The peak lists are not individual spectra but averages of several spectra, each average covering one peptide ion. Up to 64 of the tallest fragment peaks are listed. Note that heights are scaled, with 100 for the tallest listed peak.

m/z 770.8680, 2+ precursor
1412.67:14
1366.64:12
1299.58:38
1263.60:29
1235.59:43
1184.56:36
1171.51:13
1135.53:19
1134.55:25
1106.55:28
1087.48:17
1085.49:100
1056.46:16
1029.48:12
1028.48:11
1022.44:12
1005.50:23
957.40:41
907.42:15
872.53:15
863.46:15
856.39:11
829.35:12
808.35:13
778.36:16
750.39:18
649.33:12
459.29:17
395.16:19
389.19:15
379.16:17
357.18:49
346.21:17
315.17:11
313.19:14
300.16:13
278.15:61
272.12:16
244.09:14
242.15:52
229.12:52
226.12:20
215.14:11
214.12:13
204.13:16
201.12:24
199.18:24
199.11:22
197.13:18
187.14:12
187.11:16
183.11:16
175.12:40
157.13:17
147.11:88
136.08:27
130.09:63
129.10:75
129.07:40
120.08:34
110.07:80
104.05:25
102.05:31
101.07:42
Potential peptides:
1) GALDVGATAINEEMK with a sodium ion in place of a proton (+21.982 Da); the site is not settled: 0.99
Protein match: NADP-dependent malic enzyme (maeB, P76558); Protein positions: 330-344
Interpreted peaks:
m/z 147.11: y1
m/z 129.10: y1-H2O
m/z 130.09: y1-NH3
m/z 278.15: y2
m/z 242.15: b3
m/z 357.18: internal-INE
m/z 101.07: a2
m/z 129.07: b2
m/z 1299.58: y12
m/z 102.05: imm(E)
m/z 1106.55: a12
m/z 1134.55: b12
m/z 104.05: imm(M)
m/z 1005.50: b11
m/z 379.16: b4
m/z 389.19: y3-H2O
m/z 1412.67: y13

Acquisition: The sample was taken from Escherichia coli. Which fragmentation method? HCD.